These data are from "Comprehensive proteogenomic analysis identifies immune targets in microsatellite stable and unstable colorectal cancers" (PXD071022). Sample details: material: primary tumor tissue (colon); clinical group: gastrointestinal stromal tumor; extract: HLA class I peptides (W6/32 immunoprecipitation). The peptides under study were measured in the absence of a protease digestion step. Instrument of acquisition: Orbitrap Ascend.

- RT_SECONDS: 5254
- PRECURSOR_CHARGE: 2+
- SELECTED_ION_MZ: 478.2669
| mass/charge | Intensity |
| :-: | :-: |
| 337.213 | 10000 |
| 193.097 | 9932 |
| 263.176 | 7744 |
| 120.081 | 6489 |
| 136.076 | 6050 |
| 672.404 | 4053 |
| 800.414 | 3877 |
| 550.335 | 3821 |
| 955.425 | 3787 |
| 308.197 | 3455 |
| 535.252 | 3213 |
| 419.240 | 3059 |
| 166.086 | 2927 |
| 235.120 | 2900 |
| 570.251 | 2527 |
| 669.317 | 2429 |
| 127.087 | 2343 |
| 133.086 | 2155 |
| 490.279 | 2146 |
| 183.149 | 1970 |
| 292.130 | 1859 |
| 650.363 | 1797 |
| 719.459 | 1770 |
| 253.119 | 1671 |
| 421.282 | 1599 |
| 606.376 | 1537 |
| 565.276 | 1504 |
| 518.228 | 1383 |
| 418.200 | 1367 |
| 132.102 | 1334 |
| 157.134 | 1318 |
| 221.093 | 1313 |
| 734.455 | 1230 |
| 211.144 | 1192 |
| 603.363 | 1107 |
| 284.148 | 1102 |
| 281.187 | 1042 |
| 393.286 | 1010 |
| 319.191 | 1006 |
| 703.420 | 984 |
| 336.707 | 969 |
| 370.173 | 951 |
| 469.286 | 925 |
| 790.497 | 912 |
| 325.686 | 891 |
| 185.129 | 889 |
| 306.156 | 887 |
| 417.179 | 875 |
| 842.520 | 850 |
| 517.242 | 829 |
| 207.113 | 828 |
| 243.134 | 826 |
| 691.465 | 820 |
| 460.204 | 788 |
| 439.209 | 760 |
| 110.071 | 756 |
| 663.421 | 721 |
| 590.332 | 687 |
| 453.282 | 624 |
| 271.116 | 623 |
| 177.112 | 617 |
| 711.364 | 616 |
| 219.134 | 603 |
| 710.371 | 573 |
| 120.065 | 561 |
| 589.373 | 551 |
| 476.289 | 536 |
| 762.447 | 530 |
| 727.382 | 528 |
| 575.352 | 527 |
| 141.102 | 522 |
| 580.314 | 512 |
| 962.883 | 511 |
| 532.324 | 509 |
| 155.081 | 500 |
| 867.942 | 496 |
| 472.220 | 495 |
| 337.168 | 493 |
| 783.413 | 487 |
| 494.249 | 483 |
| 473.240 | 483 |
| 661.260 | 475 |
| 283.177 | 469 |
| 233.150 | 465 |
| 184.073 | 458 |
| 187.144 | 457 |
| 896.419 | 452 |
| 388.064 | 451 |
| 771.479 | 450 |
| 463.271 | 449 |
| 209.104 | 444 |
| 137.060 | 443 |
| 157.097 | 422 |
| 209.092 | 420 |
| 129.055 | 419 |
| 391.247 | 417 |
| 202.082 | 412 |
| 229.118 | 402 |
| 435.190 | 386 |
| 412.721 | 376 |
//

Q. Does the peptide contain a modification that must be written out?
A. No modifications to list.

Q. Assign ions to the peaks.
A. y(1) +F (166.086), y(2) +S (253.119), y(5) +PAN (535.252), b(2) +LP (211.144), b(3) +P (308.197), b(4) +I (421.282), b(6) +PA (589.373), b(7) +N (703.420), y(5)-18 (517.242), y(5)-17 (518.228), y(7)-18 (727.382), a(2) (183.149), a(4) (393.286), immonium F (120.081)

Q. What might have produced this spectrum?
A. LPPIPANSF
Reliability: 99%
Runners-up: none
Further peaks fit a co-eluting peptide: GYALPHAIL [z=2] - y(1) (132.102), b(2) (221.093), b(3) (292.130), y(4) (453.282), y(5) (550.335), y(6) (663.421), y(7) (734.455)